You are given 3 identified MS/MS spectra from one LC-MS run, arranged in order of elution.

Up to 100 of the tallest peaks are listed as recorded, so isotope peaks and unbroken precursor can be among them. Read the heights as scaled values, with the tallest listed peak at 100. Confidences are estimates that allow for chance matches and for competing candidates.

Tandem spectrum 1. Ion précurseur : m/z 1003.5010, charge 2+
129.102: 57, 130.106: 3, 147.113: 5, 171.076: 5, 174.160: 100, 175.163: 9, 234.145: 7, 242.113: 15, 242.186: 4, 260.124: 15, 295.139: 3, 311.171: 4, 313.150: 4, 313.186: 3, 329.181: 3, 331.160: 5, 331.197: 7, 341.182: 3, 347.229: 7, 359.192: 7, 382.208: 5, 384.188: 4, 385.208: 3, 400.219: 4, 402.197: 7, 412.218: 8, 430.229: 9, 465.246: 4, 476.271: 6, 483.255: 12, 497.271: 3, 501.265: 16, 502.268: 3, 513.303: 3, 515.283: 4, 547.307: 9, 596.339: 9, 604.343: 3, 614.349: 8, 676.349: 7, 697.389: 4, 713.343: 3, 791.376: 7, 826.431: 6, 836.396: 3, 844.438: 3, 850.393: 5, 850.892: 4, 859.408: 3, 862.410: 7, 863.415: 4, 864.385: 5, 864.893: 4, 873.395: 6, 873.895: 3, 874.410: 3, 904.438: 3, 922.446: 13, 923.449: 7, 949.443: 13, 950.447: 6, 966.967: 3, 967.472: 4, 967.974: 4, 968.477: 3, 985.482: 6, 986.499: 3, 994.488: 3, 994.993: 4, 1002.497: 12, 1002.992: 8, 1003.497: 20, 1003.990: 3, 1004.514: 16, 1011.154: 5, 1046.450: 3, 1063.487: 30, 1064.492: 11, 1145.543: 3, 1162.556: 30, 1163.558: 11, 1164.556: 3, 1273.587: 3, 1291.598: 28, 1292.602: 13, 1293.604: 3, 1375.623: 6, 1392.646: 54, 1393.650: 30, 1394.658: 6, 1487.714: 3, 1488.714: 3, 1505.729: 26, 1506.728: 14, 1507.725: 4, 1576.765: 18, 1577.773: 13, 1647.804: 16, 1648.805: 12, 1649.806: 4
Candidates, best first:
  TSAVAALTEVNSADEAELSK | very high
PTMs: none | Chemical formula: C83H140N22O35
Ions assigned:
m/z 129.102: y1-H2O
m/z 130.106: y1-H2O isotope
m/z 147.113: y1
m/z 171.076: b2-H2O
m/z 234.145: y2
m/z 242.113: b3-H2O
m/z 260.124: b3
m/z 313.186: AVAA internal
m/z 329.181: SAVA internal
m/z 331.197: a4
m/z 341.182: b4-H2O
m/z 347.229: y3
m/z 359.192: b4
m/z 412.218: b5-H2O
m/z 430.229: b5
m/z 476.271: y4
m/z 483.255: b6-H2O
m/z 501.265: b6
m/z 502.268: b6 isotope
m/z 547.307: y5
m/z 596.339: b7-H2O
m/z 614.349: b7
m/z 676.349: y6
m/z 697.389: b8-H2O
m/z 791.376: y7
m/z 826.431: b9-H2O
m/z 844.438: b9
m/z 862.410: y8
m/z 863.415: y8 isotope
m/z 949.443: y9
m/z 950.447: y9 isotope
m/z 994.488: p-H2O^2
m/z 994.993: p-H2O^2 isotope
m/z 1003.497: p^2
m/z 1063.487: y10
m/z 1064.492: y10 isotope
m/z 1162.556: y11
m/z 1163.558: y11 isotope
m/z 1164.556: y11 2nd isotope
m/z 1273.587: y12-H2O
m/z 1291.598: y12
m/z 1292.602: y12 isotope
m/z 1293.604: y12 2nd isotope
m/z 1375.623: y13-NH3
m/z 1392.646: y13
m/z 1393.650: y13 isotope
m/z 1394.658: y13 2nd isotope
m/z 1487.714: y14-H2O
m/z 1488.714: y14-NH3
m/z 1505.729: y14
m/z 1506.728: y14 isotope
m/z 1507.725: y14 2nd isotope
m/z 1576.765: y15
m/z 1577.773: y15 isotope
m/z 1647.804: y16
m/z 1648.805: y16 isotope
m/z 1649.806: y16 2nd isotope

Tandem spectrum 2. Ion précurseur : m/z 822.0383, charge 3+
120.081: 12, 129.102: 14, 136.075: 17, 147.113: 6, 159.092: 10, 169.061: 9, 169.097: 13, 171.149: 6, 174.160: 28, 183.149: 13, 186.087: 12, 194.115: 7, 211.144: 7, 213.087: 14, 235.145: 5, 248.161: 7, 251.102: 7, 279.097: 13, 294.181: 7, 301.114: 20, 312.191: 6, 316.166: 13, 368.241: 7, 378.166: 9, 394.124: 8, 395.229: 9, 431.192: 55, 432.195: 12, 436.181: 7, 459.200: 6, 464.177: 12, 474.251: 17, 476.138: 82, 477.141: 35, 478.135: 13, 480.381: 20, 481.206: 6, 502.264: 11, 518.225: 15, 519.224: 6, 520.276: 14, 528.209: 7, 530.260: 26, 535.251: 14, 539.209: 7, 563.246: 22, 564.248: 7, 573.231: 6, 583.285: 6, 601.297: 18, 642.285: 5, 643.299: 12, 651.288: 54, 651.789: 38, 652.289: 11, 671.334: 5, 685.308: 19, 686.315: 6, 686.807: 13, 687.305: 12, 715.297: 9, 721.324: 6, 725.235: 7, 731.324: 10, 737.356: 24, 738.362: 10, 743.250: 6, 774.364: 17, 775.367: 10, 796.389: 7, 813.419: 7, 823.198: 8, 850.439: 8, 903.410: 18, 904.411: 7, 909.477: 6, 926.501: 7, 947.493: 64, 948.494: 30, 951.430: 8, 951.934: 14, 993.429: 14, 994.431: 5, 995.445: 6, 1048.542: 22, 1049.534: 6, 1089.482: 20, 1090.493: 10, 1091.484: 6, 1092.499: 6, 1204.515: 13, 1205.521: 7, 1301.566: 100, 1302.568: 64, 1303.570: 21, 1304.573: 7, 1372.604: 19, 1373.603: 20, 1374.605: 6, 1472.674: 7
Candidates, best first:
  GQDYVPAFDVAPDWESYEFTK | very high
PTMs: none | Chemical formula: C115H154N24O37
Ions assigned:
m/z 120.081: F immonium
m/z 129.102: y1-H2O
m/z 136.075: Y immonium
m/z 147.113: y1
m/z 159.092: W immonium
m/z 169.061: b2-NH3
m/z 186.087: b2
m/z 248.161: y2
m/z 301.114: b3
m/z 316.166: PAF internal
m/z 378.166: DYV internal
m/z 395.229: y3
m/z 431.192: PAFD internal
m/z 432.195: PAFD internal isotope
m/z 436.181: a4
m/z 464.177: b4
m/z 528.209: PDWE internal
m/z 530.260: PAFDV internal
m/z 535.251: a5
m/z 563.246: b5
m/z 564.248: b5 isotope
m/z 601.297: PAFDVA internal
m/z 642.285: b6-H2O
m/z 651.288: y10^2
m/z 651.789: y10^2 isotope
m/z 652.289: y10^2 2nd isotope
m/z 686.807: y11^2
m/z 687.305: y11^2 isotope
m/z 774.364: y6
m/z 775.367: y6 isotope
m/z 903.410: y7
m/z 904.411: y7 isotope
m/z 951.430: y16^2
m/z 951.934: y16^2 isotope
m/z 993.429: b9
m/z 994.431: b9 isotope
m/z 1089.482: y8
m/z 1090.493: y8 isotope
m/z 1092.499: b10
m/z 1204.515: y9
m/z 1205.521: y9 isotope
m/z 1301.566: y10
m/z 1302.568: y10 isotope
m/z 1303.570: y10 2nd isotope
m/z 1304.573: y10 3rd isotope
m/z 1372.604: y11
m/z 1373.603: y11 isotope
m/z 1374.605: y11 2nd isotope

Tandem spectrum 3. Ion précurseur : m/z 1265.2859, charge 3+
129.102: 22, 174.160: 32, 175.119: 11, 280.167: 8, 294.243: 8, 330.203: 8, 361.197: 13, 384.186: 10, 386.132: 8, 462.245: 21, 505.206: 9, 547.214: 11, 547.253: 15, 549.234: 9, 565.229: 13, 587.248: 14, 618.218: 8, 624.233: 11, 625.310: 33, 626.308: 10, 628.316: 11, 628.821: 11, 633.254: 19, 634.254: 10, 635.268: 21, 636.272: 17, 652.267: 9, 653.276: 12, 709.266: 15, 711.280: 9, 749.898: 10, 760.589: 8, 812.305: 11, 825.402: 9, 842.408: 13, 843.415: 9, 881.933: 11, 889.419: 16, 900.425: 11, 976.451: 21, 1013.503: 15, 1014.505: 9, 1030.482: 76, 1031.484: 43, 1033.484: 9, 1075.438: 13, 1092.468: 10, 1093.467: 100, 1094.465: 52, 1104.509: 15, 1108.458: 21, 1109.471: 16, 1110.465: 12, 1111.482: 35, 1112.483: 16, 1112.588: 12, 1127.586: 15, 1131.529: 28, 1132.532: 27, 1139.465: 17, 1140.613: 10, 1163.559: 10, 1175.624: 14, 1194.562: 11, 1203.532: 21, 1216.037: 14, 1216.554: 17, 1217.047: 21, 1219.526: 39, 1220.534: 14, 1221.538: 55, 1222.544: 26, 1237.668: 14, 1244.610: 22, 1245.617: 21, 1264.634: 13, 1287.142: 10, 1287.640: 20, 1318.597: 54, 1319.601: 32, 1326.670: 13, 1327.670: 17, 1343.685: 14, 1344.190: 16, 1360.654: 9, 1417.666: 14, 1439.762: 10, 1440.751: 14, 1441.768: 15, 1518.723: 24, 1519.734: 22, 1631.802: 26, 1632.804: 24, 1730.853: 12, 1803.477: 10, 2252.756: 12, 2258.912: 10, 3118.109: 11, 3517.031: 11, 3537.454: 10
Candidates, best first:
  TDYPGTENMVIPTVVGGGSTSVITVVDQSTYYTWR | very high
PTMs: none | Chemical formula: C168H257N41O57S
Ions assigned:
m/z 175.119: y1
m/z 361.197: y2
m/z 462.245: y3
m/z 625.310: y4
m/z 635.268: b6
m/z 636.272: b6 isotope
m/z 889.419: y6
m/z 976.451: y7
m/z 1104.509: y8
m/z 1108.458: b10
m/z 1109.471: b10 isotope
m/z 1110.465: b10 2nd isotope
m/z 1203.532: b11-H2O
m/z 1219.526: y9
m/z 1220.534: y9 isotope
m/z 1221.538: b11
m/z 1222.544: b11 isotope
m/z 1287.142: y24^2
m/z 1287.640: y24^2 isotope
m/z 1318.597: b12
m/z 1319.601: b12 isotope
m/z 1343.685: y25^2
m/z 1344.190: y25^2 isotope
m/z 1417.666: y11
m/z 1518.723: b14
m/z 1519.734: b14 isotope
m/z 1631.802: y13
m/z 1632.804: y13 isotope
m/z 1730.853: y14

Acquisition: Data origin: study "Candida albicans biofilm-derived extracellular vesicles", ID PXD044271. Taxonomy: Candida albicans. Proteomic identification of proteins carried by extracellular vesicles isolated from 48-h biofilms of Candida albicans, used to study the vesicles' roles in caspofungin tolerance, biofilm detachment and proteolytic activity. The deposited run covers vesicles from strain SC5314. Sample details: strain: SC5314; material: biofilm-derived extracellular vesicles; medium: RPMI 1640 with HEPES; time: 48 h biofilm growth. The proteins were cleaved with trypsin. Spectra from Q Exactive HF.